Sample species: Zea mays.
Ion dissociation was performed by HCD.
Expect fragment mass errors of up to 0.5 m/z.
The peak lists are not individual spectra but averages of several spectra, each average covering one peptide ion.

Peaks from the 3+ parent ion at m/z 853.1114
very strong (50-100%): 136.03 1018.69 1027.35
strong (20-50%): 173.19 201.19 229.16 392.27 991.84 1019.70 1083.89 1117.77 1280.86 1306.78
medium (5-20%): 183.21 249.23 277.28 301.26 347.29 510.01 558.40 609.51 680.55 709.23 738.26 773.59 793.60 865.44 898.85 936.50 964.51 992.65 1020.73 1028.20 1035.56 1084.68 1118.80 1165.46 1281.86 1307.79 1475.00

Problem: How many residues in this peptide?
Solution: 23 residues.

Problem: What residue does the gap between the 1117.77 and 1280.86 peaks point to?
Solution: Spacing 163.09 -> tyrosine (Y), residue mass 163.06.

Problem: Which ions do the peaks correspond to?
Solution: 609.51 y5 | 680.55 y6 +A | 793.60 y7 +L | 1018.69 y9 +PQ | 510.01 y9 2+ | 1117.77 y10 +V | 1280.86 y11 +Y | 1475.00 y13 +GH | 738.26 y13 2+ | 773.59 y14 2+ +A | 898.85 y16 2+ +SY | 991.84 y18 2+ +GE | 1027.35 y19 2+ +A | 1083.89 y20 2+ +L | 1165.46 y21 2+ +Y | 229.16 b2 +DL | 392.27 b3 +Y | 558.40 b5-H2O | 201.19 a2 | 136.03 imm Y | 1019.70 y9 iso1 | 1118.80 y10 iso1 | 1281.86 y11 iso1

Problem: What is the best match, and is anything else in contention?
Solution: DLYLAGESYAGHYVPQLAHAILR
Chance of being right: 0.99

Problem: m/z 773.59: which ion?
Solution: The peak at m/z 773.59 is y14 2+: the last 14 residues (AGHYVPQLAHAILR), charge 2+.

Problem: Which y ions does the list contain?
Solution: y5, y6, y7, y9, y10, y11, y13, y14, y16, y18, y19, y20 and y21.